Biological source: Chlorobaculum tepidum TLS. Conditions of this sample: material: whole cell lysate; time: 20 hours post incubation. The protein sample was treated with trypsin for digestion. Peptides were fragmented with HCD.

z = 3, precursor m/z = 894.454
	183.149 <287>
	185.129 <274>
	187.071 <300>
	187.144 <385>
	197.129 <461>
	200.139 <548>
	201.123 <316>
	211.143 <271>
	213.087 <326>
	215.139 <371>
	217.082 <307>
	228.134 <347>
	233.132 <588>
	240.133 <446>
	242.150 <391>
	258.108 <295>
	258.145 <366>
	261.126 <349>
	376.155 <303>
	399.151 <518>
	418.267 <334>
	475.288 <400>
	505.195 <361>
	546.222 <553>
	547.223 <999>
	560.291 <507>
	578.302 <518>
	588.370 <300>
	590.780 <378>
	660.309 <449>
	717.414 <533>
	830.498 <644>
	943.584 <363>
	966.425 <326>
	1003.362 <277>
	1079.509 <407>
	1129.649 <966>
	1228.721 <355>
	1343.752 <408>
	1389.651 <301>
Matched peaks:
475.29,y4+
588.37,y5+
717.41,y6+
830.50,y7+
943.58,y8+
1129.65,y10+
1228.72,y11+
1343.75,y12+
261.13,b2+
376.16,b3+
505.20,b4+
966.43,b8+
1079.51,b9+
590.78,b10++
197.13,b2-CH4SO+
1389.65,b13-CH4SO+
233.13,a2+
Best candidate: M[Oxidation]LDEKGEFLTASDVGELLEIAEKK
P(correct): 99%
Modified residues: oxidation on M1
Explained intensity: 44%
Cleavages seen: 14 of 23
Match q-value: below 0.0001
Protein: Phosphoglucomutase/phosphomannomutase family protein (CT0260, Q8KFR2)
Residues: 119-142
Protein's organism: Chlorobaculum tepidum
Observed mass: 2680.340 Da